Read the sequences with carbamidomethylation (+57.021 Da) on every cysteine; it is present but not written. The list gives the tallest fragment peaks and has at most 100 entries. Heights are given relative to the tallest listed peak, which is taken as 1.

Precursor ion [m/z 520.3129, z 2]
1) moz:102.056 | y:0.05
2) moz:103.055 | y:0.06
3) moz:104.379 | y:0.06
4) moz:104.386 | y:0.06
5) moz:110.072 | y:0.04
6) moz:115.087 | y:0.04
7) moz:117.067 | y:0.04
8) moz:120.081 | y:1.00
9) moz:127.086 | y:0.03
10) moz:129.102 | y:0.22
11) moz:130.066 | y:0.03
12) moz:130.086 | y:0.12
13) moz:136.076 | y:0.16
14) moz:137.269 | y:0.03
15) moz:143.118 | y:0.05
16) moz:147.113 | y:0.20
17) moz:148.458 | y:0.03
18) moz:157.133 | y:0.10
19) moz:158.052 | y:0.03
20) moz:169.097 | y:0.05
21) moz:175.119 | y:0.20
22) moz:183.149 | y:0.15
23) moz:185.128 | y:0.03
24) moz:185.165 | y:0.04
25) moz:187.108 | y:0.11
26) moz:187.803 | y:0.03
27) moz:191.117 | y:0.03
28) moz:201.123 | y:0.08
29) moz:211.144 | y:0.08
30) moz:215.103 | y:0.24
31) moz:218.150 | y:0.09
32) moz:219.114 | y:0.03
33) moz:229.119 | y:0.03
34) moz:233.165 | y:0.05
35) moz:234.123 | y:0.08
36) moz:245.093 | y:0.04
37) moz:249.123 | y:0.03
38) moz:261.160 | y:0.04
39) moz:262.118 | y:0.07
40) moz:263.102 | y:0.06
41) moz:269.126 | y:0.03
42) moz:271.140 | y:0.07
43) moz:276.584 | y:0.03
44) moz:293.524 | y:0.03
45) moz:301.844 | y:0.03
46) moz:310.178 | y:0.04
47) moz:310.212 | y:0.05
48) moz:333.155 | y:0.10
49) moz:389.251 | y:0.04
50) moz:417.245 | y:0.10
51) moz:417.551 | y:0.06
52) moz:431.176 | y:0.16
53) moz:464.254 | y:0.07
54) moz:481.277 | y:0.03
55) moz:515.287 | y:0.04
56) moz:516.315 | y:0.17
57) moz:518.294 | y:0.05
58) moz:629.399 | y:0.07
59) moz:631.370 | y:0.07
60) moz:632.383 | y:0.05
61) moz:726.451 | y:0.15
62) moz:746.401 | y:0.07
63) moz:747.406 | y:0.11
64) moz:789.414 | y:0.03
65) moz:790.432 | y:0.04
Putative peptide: VDVPIVGNVK 99%
Modified residues: none
Formula: C47H82N12O14
Calculated mass: 1038.6073 Da
Share of listed intensity explained: 27%
Bond coverage: 6 of 9
Source protein: Acetolactate synthase (ilvB_1, A0ABR4RLB0)
Taxon: Bordetella bronchiseptica
Measured neutral mass: 1038.611 Da
Order not fixed by the main ion series: V1-D2, G7-V9
Fragment annotation: y1-H2O at 129.102, y1-NH3 at 130.086, y1 at 147.113, a2 at 187.108, b2 at 215.103, int(VGN) at 271.140, int(VPI) at 310.212, y4 at 417.245, int(PIVGN) at 481.277, y5 at 516.315, y6 at 629.399, y7 at 726.451

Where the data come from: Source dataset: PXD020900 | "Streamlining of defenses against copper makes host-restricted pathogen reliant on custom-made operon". Material from Bordetella bronchiseptica was analysed. The enzyme used for digestion was trypsin. Which instrument? Q Exactive.